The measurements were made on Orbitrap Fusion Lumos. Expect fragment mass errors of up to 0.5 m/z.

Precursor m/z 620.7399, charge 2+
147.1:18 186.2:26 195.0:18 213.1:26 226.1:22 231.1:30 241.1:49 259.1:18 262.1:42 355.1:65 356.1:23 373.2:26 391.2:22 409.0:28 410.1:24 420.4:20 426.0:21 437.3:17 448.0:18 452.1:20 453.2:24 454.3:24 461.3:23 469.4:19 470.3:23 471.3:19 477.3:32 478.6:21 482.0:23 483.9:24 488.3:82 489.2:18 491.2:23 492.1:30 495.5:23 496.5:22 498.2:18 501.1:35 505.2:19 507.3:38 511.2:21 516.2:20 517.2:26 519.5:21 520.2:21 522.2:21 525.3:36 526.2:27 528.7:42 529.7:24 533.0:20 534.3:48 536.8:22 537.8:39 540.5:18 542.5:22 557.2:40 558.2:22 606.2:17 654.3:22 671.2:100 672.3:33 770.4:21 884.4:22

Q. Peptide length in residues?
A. Peptide length = 10 residues.

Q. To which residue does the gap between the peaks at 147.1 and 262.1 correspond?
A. Difference 115.0, in line with aspartate (D) (residue mass 115.0).

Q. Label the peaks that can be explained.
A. 147.1 y1 +K, 262.1 y2 +D, 391.2 y3 +E, 488.3 y4 +P, 492.1 y8(2+), 259.1 b2 +EE, 373.2 b3 +N, 470.3 y4-H2O, 557.2 y5-H3PO4, 671.2 y6-H3PO4, 770.4 y7-H3PO4, 884.4 y8-H3PO4, 507.3 y9-H3PO4(2+), 241.1 b2-H2O, 355.1 b3-H2O, 454.3 b4-H2O, 231.1 a2, 489.2 y4 isotope, 672.3 y6-H3PO4 isotope

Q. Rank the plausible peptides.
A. EENVNS(ph)PEDK, 0.99

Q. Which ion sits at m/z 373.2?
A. The signal at m/z 373.2 corresponds to b3, namely the first 3 residues (EEN), charge 1+.

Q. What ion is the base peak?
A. That peak, m/z 671.2, is y6-H3PO4: the last 6 residues (NSPEDK), charge 1+ after loss of phosphoric acid.

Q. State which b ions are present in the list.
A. b2 and b3.